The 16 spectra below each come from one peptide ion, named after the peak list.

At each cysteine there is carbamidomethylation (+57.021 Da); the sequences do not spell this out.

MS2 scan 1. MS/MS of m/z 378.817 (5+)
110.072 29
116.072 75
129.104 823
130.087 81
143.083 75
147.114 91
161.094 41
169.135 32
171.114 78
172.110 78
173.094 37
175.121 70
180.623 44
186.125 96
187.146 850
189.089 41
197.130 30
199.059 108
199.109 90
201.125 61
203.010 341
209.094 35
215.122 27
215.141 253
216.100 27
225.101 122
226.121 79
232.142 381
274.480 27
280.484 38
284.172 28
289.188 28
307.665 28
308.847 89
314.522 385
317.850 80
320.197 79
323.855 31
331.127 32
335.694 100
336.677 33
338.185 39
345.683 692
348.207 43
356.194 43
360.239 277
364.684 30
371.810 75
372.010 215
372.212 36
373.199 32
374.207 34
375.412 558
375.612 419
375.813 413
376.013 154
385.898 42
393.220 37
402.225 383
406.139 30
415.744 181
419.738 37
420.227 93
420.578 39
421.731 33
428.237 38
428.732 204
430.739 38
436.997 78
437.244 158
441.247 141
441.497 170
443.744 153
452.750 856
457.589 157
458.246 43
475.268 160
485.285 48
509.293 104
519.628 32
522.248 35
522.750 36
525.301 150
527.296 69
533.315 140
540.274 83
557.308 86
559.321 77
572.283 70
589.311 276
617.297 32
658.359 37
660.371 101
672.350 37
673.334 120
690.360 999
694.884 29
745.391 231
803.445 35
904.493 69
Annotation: {"161.094": "int(ST-28)", "172.110": "y_3-17^2", "175.121": "y_1", "180.623": "y_3^2", "186.125": "int(GK)", "187.146": "int(IT-28)", "189.089": "int(ST)", "197.130": "int(IT-18)", "199.109": "b_2-17", "215.141": "int(IT)", "216.100": "int(TN)", "232.142": "y_2", "289.188": "a_3", "307.665": "b_6-17^2", "331.127": "int(TND)", "336.677": "y_6-18^2", "345.683": "y_6^2", "356.194": "b_4-18", "360.239": "y_3", "364.684": "b_7-17^2", "373.199": "b_7^2", "374.207": "b_4", "375.412": "prec-17^5", "375.612": "prec-17^5 iso1", "375.813": "prec-17^5 iso2", "376.013": "prec-17^5 iso3", "393.220": "y_7-18^2", "402.225": "y_7^2", "420.578": "y_11^3", "428.732": "b_8-17^2", "437.244": "b_8^2", "443.744": "y_8-18^2", "452.750": "y_8^2", "475.268": "y_4", "509.293": "y_9^2", "525.301": "y_14^3", "572.283": "y_5-17", "589.311": "y_5", "672.350": "y_6-18", "673.334": "y_6-17", "690.360": "y_6", "694.884": "y_12^2", "745.391": "b_7", "803.445": "y_7", "904.493": "y_8"}
Best match: KSTGKENKITITNDKGR
Confidence: 0.99
Residues the ladder does not order: K1-T3

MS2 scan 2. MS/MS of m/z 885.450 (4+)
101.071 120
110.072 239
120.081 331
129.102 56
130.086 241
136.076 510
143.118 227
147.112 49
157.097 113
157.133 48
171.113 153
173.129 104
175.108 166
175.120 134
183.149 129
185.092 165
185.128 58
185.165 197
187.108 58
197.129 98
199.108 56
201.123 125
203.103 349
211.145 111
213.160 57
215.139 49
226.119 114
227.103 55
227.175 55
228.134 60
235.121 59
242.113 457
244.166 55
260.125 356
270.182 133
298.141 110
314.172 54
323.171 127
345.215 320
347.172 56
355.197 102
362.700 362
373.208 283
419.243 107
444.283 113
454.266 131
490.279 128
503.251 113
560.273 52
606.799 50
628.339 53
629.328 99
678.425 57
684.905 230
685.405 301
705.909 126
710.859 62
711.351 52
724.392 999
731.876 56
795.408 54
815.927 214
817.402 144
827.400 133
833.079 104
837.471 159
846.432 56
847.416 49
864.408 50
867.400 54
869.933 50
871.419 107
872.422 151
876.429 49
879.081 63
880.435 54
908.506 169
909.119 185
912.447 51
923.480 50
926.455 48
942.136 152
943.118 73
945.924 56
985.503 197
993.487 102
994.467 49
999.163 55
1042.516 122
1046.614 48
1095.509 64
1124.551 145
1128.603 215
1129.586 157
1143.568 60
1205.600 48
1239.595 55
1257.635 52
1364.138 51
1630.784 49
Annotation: {"110.072": "Imm-H", "136.076": "Imm-Y", "175.120": "y_1", "242.113": "int(TTG-18)", "260.125": "int(TTG)", "270.182": "int(GIV)", "314.172": "y_5^2", "362.700": "y_6^2", "373.208": "int(TTGI)", "419.243": "y_3", "490.279": "y_4", "503.251": "int(PIYE)", "560.273": "int(PIYEG)", "629.328": "y_11^2", "710.859": "y_12^2", "724.392": "y_6", "815.927": "y_14^2", "833.079": "y_23^3", "837.471": "y_7", "871.419": "y_24^3", "908.506": "y_8", "909.119": "y_25^3", "942.136": "y_26^3", "1128.603": "y_10", "1129.586": "b_11", "1205.600": "y_22^2", "1257.635": "y_11"}
Best match: [Acetyl]-SGRTTGIVLDSGDGVTHNVPIYEGYALPHAIMR
Confidence: 0.99
Residues the ladder does not order: S1-I7, G12-V19, P20-I21, G24-Y25, I31-M32

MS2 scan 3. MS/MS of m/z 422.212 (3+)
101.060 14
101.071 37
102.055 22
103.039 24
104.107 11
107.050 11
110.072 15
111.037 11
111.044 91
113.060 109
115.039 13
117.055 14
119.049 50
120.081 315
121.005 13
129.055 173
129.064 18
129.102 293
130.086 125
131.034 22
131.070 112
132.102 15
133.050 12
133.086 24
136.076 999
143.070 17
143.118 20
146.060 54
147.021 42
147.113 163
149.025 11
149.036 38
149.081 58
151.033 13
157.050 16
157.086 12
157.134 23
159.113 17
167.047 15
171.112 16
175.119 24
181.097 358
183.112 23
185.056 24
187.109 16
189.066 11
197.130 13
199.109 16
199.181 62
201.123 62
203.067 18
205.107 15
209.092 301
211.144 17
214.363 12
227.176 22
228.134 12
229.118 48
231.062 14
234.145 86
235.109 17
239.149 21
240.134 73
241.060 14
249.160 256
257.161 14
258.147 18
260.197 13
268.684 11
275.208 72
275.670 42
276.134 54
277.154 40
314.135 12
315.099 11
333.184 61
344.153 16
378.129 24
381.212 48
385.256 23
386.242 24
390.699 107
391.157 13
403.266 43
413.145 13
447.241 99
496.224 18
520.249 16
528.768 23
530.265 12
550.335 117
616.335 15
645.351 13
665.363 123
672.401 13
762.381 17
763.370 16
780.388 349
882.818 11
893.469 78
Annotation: {"101.071": "Imm-Q", "120.081": "Imm-F", "129.102": "y_1-18", "130.086": "y_1-17", "136.076": "Imm-Y", "147.113": "y_1", "181.097": "a_2", "201.123": "int(LD-28)", "203.067": "int(DD-28)", "209.092": "b_2", "229.118": "int(LD)", "231.062": "int(DD)", "249.160": "int(YL-28)", "257.161": "int(QK)", "275.208": "y_2", "275.670": "y_4^2", "276.134": "int(FQ)", "277.154": "int(YL)", "333.184": "y_5^2", "378.129": "int(DDF)", "385.256": "y_3-18", "386.242": "y_3-17", "390.699": "y_6^2", "403.266": "y_3", "447.241": "y_7^2", "528.768": "y_8^2", "550.335": "y_4", "665.363": "y_5", "762.381": "y_6-18", "780.388": "y_6", "893.469": "y_7"}
Best match: [Gln->pyro-Glu]-QPYLDDFQKK
Confidence: 0.99
Residues the ladder does not order: Q1-P2

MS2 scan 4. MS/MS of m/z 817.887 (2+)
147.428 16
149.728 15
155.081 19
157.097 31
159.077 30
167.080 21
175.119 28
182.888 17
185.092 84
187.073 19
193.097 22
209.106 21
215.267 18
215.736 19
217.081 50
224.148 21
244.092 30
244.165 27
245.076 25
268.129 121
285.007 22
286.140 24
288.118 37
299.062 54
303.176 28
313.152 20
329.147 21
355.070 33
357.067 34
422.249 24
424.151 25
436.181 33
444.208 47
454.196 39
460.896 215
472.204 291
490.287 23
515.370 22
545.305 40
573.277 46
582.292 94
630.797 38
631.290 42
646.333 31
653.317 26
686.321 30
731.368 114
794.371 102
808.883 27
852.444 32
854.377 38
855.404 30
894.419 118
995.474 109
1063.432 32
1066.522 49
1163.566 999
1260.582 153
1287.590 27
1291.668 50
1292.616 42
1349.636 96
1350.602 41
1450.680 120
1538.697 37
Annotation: {"157.097": "a_2", "159.077": "int(TG)", "167.080": "b_2-18", "175.119": "y_1", "185.092": "b_2", "187.073": "int(GE)", "268.129": "b_3-18", "286.140": "b_3", "288.118": "int(TGE)", "303.176": "y_2", "444.208": "a_5", "454.196": "b_5-18", "472.204": "b_5", "545.305": "y_4", "573.277": "y_10-18^2", "582.292": "y_10^2", "731.368": "y_6", "808.883": "prec-18^2", "894.419": "y_7", "995.474": "y_8", "1066.522": "y_9", "1163.566": "y_10", "1292.616": "y_11", "1349.636": "y_12", "1450.680": "y_13"}
Best match: PSTGEPATYGELQ[Deamidated]QR
Confidence: 0.90
Alternative assignments: PSTGEPATYGELQQ[Deamidated]R 0.05
Localization is not certain.
Residues the ladder does not order: P1-S2, G10-E11, L12-Q13

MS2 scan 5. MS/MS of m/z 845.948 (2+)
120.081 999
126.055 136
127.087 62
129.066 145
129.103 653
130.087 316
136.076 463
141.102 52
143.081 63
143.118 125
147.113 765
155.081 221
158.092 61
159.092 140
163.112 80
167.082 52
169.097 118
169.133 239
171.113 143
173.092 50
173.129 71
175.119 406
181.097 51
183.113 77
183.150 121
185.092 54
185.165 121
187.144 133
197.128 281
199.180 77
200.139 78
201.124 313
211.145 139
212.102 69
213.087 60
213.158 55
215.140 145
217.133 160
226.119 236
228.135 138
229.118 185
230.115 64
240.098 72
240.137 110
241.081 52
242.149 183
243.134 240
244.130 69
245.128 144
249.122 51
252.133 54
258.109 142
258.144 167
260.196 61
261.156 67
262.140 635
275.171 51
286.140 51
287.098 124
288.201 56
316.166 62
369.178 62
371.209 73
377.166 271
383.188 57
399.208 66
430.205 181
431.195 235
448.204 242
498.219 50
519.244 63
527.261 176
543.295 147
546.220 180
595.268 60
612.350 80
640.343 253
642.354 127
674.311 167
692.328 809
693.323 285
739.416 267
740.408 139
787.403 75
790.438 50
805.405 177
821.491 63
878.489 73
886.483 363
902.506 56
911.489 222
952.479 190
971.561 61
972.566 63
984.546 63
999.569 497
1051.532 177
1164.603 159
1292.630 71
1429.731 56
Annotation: {"120.081": "Imm-F", "129.103": "y_1-18", "130.087": "y_1-17", "147.113": "y_1", "244.130": "y_2-18", "252.133": "b_3", "262.140": "y_2", "316.166": "int(PFA)", "371.209": "a_4", "377.166": "y_3", "399.208": "b_4", "430.205": "int(PGFQ)", "431.195": "int(PFAD)", "448.204": "y_4", "527.261": "b_5", "543.295": "int(PGFQL)", "546.220": "int(PFADD)", "595.268": "y_5", "612.350": "a_6", "640.343": "b_6", "674.311": "y_6-18", "692.328": "y_6", "739.416": "b_7", "787.403": "y_7-18", "805.405": "y_7", "886.483": "b_8", "952.479": "y_8", "999.569": "b_9", "1051.532": "y_9", "1429.731": "b_13"}
Best match: PPGFQLVFLPFADDK
Confidence: 0.98
Residues the ladder does not order: P1-G3

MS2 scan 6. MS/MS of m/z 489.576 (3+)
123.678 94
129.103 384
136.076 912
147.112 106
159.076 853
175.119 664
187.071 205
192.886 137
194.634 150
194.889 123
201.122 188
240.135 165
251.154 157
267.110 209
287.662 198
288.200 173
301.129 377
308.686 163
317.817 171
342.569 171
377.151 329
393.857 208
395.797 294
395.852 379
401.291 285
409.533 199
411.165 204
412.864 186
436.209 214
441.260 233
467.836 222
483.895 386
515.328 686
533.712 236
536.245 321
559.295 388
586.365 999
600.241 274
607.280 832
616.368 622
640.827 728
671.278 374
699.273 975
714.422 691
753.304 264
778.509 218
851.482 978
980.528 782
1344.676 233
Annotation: {"136.076": "Imm-Y", "159.076": "a_2", "175.119": "y_1", "187.071": "b_2", "267.110": "int(HE)", "288.200": "y_2", "301.129": "int(YH)", "377.151": "b_6^2", "401.291": "y_3", "483.895": "prec-17^3", "515.328": "y_4", "533.712": "b_9^2", "559.295": "y_9^2", "586.365": "y_5", "640.827": "y_10^2", "714.422": "y_6", "753.304": "b_6", "851.482": "y_7", "980.528": "y_8"}
Best match: DAYHEHQANLLR
Confidence: 0.99
Residues the ladder does not order: D1-A2

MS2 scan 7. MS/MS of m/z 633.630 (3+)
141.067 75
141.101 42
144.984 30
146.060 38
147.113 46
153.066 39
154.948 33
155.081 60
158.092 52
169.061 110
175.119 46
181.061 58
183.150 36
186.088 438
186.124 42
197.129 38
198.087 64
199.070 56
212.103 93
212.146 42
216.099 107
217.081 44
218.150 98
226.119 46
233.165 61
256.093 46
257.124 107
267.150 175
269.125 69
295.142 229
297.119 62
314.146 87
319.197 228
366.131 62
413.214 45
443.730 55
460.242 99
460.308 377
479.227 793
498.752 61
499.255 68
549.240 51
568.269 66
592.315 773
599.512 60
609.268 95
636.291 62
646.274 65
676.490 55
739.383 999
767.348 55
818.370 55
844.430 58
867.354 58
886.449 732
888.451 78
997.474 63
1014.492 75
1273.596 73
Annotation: {"147.113": "y_1", "155.081": "int(GP)", "158.092": "a_2", "169.061": "b_2-17", "186.088": "b_2", "198.087": "int(NT-18)", "199.070": "int(TN[Deamidated]-18)", "212.103": "int(PN)", "216.099": "int(NT)", "217.081": "int(TN[Deamidated])", "218.150": "y_2", "226.119": "int(AGP)", "257.124": "b_3", "267.150": "int(FF-28)", "269.125": "int(GPN)", "295.142": "int(FF)", "297.119": "b_4-17", "314.146": "b_4", "319.197": "y_3", "443.730": "y_7^2", "479.227": "y_4", "498.752": "y_8-18^2", "499.255": "y_8-18^2 iso1", "592.315": "y_5", "609.268": "b_7-17", "739.383": "y_6", "867.354": "b_10-18", "886.449": "y_7", "997.474": "y_8-17", "1014.492": "y_8", "1273.596": "y_11"}
Best match: ANAGPNTN[Deamidated]GSQFFICTAK
Confidence: 0.90
Alternative assignments: ANAGPN[Deamidated]TNGSQFFICTAK 0.05
Localization is not certain.
Residues the ladder does not order: A1-N2, P5-T7, N8-S10

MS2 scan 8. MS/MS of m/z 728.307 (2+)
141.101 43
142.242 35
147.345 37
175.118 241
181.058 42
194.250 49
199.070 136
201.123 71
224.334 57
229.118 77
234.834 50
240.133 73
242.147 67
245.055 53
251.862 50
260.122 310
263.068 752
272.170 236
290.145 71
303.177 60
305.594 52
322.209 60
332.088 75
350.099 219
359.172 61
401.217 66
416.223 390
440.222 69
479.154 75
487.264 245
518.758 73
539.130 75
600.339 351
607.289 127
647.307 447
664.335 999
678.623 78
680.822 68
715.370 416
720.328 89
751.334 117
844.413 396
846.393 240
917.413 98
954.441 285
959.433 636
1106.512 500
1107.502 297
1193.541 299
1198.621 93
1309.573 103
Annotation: {"199.070": "b_2-64", "201.123": "int(DL-28)", "229.118": "int(DL)", "245.055": "b_2-18", "260.122": "y_3", "263.068": "b_2", "332.088": "b_3-18", "350.099": "b_3", "416.223": "y_4", "479.154": "b_4-18", "487.264": "y_5", "600.339": "y_6", "715.370": "y_7", "844.413": "y_8", "959.433": "y_9", "1106.512": "y_10", "1193.541": "y_11"}
Best match: M[Oxidation]DSFDEDLARPSG
Confidence: 0.99
Residues the ladder does not order: M1-D2, P11-G13

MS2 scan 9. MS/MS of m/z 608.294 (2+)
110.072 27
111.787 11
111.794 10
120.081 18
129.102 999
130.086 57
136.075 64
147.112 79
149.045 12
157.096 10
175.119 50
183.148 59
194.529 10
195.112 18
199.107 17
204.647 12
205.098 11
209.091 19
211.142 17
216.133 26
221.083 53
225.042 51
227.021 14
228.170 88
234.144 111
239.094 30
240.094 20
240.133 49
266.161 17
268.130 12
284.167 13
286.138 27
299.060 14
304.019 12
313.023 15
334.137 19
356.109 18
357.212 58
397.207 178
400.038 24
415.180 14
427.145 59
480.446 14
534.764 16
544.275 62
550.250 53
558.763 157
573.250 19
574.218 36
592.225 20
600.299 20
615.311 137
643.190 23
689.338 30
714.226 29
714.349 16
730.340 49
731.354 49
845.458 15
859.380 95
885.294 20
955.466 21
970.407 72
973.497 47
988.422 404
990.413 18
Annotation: {"120.081": "Imm-F", "129.102": "y_1-18", "130.086": "y_1-17", "136.075": "Imm-Y", "147.112": "y_1", "211.142": "b_2-17", "216.133": "y_2-18", "228.170": "b_2", "234.144": "y_2", "334.137": "int(DAF)", "357.212": "b_3", "397.207": "y_3", "544.275": "y_4", "550.250": "y_9-17^2", "558.763": "y_9^2", "615.311": "y_5", "730.340": "y_6", "859.380": "y_7", "970.407": "y_8-18", "988.422": "y_8"}
Best match: VKEEDAFYSK
Confidence: 0.99
Residues the ladder does not order: none

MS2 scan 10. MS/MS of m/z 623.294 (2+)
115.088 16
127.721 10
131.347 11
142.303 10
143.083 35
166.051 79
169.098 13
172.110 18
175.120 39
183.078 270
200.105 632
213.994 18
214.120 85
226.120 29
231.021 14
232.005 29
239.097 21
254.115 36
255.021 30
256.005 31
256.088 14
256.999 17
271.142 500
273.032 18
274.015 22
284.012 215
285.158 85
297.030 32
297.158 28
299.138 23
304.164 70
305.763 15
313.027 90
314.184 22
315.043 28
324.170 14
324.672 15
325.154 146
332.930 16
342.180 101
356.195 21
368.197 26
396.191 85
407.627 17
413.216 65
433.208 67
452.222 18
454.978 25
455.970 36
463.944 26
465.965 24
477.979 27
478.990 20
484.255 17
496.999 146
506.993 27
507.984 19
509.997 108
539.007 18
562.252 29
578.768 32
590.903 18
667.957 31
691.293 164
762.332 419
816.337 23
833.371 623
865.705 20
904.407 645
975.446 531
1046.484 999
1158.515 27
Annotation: {"115.088": "int(AA-28)", "143.083": "int(AA)", "172.110": "a_2", "175.120": "y_1", "183.078": "b_2-17", "200.105": "b_2", "214.120": "int(AAA)", "254.115": "b_3-17", "271.142": "b_3", "285.158": "int(AAAA)", "304.164": "y_2", "314.184": "a_4", "324.170": "b_4-18", "325.154": "b_4-17", "342.180": "b_4", "396.191": "b_5-17", "413.216": "b_5", "433.208": "y_3", "484.255": "b_6", "562.252": "y_4", "578.768": "y_11-18^2", "691.293": "y_5", "762.332": "y_6", "816.337": "y_7-17", "833.371": "y_7", "904.407": "y_8", "975.446": "y_9", "1046.484": "y_10"}
Best match: AQAAAAAEEEER
Confidence: 0.99
Residues the ladder does not order: A1-Q2

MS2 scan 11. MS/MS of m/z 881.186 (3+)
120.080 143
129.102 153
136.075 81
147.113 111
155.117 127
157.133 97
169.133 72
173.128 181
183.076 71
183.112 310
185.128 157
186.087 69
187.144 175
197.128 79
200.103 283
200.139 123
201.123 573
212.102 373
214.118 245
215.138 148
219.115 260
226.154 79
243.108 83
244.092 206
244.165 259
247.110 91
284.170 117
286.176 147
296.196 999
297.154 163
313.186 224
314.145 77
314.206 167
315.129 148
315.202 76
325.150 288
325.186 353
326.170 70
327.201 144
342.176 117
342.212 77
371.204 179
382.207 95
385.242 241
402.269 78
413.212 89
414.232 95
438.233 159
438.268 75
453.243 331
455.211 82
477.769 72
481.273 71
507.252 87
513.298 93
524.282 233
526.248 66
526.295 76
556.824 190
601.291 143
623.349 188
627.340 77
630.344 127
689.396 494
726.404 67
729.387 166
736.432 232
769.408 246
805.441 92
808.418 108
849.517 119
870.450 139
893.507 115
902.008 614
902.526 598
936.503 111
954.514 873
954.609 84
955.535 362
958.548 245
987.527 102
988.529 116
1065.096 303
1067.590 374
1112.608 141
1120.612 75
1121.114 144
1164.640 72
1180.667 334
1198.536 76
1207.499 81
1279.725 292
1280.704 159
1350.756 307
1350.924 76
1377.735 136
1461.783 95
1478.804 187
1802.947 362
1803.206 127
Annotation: {"129.102": "y_1-18", "147.113": "y_1", "173.128": "a_2", "183.112": "b_2-18", "201.123": "b_2", "284.170": "y_2", "296.196": "b_3-18", "314.206": "b_3", "371.204": "y_3", "385.242": "b_4", "477.769": "y_8^2", "513.298": "b_5", "601.291": "y_5", "627.340": "b_7", "726.404": "b_8", "729.387": "y_6", "893.507": "y_16-17^2", "902.008": "y_16^2"}
Best match: VTIAQGGVLPNIQAVLLPKKTESHK
Confidence: 0.99
Residues the ladder does not order: V1-T2, P10-L17, P18-K19, T21-E22

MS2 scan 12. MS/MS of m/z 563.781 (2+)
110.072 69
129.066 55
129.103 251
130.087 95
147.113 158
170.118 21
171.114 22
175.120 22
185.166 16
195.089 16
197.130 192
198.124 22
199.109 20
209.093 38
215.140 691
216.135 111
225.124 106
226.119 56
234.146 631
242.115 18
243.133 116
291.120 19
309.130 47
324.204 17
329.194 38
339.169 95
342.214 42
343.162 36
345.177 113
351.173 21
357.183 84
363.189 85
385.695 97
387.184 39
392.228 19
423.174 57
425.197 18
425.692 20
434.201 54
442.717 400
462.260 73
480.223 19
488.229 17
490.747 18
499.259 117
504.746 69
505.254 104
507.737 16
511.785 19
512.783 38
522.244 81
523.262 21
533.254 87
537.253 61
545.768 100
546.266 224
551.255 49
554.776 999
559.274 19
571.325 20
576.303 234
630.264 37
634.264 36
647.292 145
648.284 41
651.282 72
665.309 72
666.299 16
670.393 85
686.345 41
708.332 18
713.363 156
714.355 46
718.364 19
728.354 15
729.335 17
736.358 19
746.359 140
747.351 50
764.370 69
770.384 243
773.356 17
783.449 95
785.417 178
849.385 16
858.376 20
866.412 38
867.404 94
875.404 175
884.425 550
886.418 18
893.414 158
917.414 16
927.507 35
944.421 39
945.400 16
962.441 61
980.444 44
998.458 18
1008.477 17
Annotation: {"110.072": "Imm-H", "129.103": "y_1-18", "130.087": "y_1-17", "147.113": "y_1", "195.089": "int(GH)", "215.140": "a_2", "216.135": "y_2-18", "225.124": "b_2-18", "234.146": "y_2", "243.133": "b_2", "309.130": "int(NGH)", "339.169": "b_3-18", "343.162": "int(NVE)", "345.177": "y_3-18", "357.183": "b_3", "363.189": "y_3", "385.695": "y_7^2", "423.174": "int(NGHN)", "434.201": "y_8-17^2", "442.717": "y_8^2", "462.260": "y_4", "480.223": "int(HNVE)", "490.747": "y_9-17^2", "499.259": "y_9^2", "523.262": "a_5", "533.254": "b_5-18", "551.255": "b_5", "554.776": "prec-18^2", "559.274": "y_5-17", "576.303": "y_5", "647.292": "b_6-18", "648.284": "b_6-17", "665.309": "b_6", "713.363": "y_6", "746.359": "b_7-18", "747.351": "b_7-17", "764.370": "b_7", "770.384": "y_7", "866.412": "y_8-18", "867.404": "y_8-17", "875.404": "b_8-18", "884.425": "y_8", "893.414": "b_8", "962.441": "b_9-18", "980.444": "b_9"}
Best match: EINGHNVESK
Confidence: 0.99
Residues the ladder does not order: none

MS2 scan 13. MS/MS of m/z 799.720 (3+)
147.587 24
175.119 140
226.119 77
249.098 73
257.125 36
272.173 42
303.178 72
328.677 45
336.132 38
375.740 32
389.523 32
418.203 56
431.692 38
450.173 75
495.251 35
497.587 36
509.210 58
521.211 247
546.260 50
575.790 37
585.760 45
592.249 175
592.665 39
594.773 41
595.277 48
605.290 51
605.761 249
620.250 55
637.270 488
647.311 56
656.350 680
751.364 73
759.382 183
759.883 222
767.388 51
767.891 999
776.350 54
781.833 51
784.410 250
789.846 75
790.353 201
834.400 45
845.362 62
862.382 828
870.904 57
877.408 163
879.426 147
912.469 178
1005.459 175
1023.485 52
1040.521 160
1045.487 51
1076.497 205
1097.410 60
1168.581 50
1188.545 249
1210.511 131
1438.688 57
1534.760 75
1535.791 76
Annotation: {"175.119": "y_1", "226.119": "int(QP)", "257.125": "int(QQ)", "303.178": "y_2", "328.677": "y_5^2", "431.692": "b_8^2", "509.210": "b_5", "620.250": "b_6-17", "637.270": "b_6", "656.350": "y_5", "759.382": "y_13-17^2", "759.883": "y_13-17^2 iso1", "767.388": "y_6-17", "767.891": "y_13^2", "784.410": "y_6", "845.362": "b_8-17", "862.382": "b_8", "870.904": "b_16^2", "912.469": "y_7", "1023.485": "y_8-17", "1040.521": "y_8", "1168.581": "y_9", "1534.760": "y_13"}
Best match: GHGEQQPQPPATQQQQPQQQR selected as M+1
Confidence: 0.90
Residues the ladder does not order: G1-Q5, P7-Q8, P9-T12, P17-Q19

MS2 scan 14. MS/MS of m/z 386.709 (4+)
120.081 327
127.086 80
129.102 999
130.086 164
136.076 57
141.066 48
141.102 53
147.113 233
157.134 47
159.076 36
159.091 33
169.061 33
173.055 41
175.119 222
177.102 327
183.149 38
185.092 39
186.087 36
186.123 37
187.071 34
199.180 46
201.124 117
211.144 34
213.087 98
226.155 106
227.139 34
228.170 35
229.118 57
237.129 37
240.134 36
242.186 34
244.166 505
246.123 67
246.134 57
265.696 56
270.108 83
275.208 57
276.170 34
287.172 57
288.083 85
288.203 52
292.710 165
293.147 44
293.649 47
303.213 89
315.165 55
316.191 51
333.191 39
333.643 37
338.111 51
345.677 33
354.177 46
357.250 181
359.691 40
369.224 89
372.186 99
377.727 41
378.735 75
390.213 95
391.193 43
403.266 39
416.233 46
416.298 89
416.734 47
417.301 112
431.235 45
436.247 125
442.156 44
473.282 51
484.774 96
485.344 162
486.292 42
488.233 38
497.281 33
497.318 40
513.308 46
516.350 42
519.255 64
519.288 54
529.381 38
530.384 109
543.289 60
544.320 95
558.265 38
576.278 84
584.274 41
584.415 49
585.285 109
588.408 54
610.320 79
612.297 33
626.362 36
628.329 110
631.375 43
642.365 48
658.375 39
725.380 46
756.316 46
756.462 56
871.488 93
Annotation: {"120.081": "Imm-F", "129.102": "y_1-18", "130.086": "y_1-17", "147.113": "y_1", "177.102": "a_2", "226.155": "y_2-18", "227.139": "y_2-17", "244.166": "y_2", "270.108": "int(GPD)", "288.083": "int(DGD)", "292.710": "y_5^2", "315.165": "int(KGE)", "333.191": "b_3", "357.250": "y_3", "372.186": "int(KGEG)", "378.735": "y_7^2", "390.213": "b_4", "436.247": "y_8^2", "484.774": "y_9^2", "485.344": "y_4", "519.255": "b_5", "558.265": "b_6-18", "576.278": "b_6", "584.415": "y_5", "585.285": "b_12-18^2", "612.297": "int(PDGDVK)", "756.462": "y_7", "871.488": "y_8"}
Best match: GFKGEGPDGDVKLPK
Confidence: 0.99
Residues the ladder does not order: G1-K3, G9-D10

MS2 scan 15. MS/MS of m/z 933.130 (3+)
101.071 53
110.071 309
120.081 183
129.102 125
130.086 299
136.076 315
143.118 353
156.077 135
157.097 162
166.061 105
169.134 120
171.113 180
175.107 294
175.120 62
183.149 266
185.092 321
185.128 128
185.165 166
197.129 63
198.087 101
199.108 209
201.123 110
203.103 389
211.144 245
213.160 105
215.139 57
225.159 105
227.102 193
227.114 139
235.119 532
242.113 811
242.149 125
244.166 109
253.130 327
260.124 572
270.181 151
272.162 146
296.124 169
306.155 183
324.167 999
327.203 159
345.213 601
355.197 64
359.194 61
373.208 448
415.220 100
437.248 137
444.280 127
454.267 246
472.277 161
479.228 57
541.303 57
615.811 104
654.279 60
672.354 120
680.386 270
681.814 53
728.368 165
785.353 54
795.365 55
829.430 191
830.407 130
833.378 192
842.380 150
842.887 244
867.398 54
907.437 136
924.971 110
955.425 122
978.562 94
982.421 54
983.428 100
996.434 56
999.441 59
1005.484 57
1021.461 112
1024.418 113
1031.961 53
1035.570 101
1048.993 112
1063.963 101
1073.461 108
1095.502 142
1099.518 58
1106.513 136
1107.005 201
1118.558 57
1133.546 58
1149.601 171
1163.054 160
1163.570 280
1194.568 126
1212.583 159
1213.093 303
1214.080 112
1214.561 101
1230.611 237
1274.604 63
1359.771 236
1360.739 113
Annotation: {"110.071": "Imm-H", "136.076": "Imm-Y", "175.107": "a_2", "185.092": "b_2-18", "203.103": "b_2", "227.114": "y_2", "242.113": "b_3-18", "260.124": "b_3", "270.181": "int(GIV)", "272.162": "int(TGI)", "306.155": "y_3-18", "324.167": "y_3", "345.213": "a_4", "355.197": "b_4-18", "373.208": "b_4", "415.220": "int(VLDS)", "437.248": "y_4", "444.280": "a_5", "454.267": "b_5-18", "472.277": "b_5", "615.811": "y_11^2", "728.368": "y_7", "1005.484": "y_19^2", "1048.993": "y_20^2", "1106.513": "y_21^2", "1107.005": "y_21^2 iso1", "1133.546": "y_10", "1163.054": "y_22^2", "1212.583": "y_23^2", "1213.093": "y_23^2 iso1", "1230.611": "y_11"}
Best match: TTGIVLDSGDGVTHNVPIYEGYALPHA selected as M+1
Confidence: 0.85
Residues the ladder does not order: G9-V16, I18-E20, G21-A23, H26-A27

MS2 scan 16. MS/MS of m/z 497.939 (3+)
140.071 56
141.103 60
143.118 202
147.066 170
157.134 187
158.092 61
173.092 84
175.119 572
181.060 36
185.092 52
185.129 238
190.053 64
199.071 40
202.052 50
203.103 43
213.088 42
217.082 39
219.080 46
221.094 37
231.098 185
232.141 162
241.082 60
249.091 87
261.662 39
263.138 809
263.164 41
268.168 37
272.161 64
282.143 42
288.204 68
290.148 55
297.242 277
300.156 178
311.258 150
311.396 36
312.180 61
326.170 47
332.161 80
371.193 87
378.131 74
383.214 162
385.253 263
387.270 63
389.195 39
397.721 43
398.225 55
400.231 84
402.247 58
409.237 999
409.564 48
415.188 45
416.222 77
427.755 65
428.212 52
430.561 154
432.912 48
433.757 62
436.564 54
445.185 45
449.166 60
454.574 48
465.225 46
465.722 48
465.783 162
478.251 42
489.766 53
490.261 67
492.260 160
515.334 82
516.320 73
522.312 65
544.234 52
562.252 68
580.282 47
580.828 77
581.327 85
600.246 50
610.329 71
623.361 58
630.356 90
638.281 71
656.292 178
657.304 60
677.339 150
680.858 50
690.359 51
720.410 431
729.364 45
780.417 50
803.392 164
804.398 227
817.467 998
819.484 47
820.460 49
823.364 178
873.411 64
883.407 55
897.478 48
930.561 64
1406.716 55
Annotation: {"157.134": "a_2", "158.092": "y_1-17", "175.119": "y_1", "185.129": "b_2", "203.103": "int(TE-28)", "213.088": "int(TE-18)", "219.080": "int(AM[Oxidation])", "221.094": "int(M[Oxidation]T-28)", "231.098": "int(TE)", "249.091": "int(M[Oxidation]T)", "261.662": "y_4^2", "288.204": "y_2", "312.180": "y_5^2", "332.161": "b_3", "378.131": "int(M[Oxidation]TE)", "385.253": "y_3", "400.231": "y_7-18^2", "409.237": "y_7^2", "436.564": "y_11^3", "449.166": "int(AM[Oxidation]TE)", "465.783": "y_8^2", "492.260": "prec-17^3", "522.312": "y_4", "544.234": "b_5-18", "562.252": "b_5", "580.828": "y_10^2", "581.327": "y_10^2 iso1", "623.361": "y_5", "680.858": "y_12-18^2", "720.410": "y_6", "817.467": "y_7", "930.561": "y_8"}
Best match: IAM[Oxidation]TELPPTHPIR
Confidence: 0.99
Residues the ladder does not order: I1-A2, T4-E5

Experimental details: Sample: Homo sapiens. Fragmentation by HCD.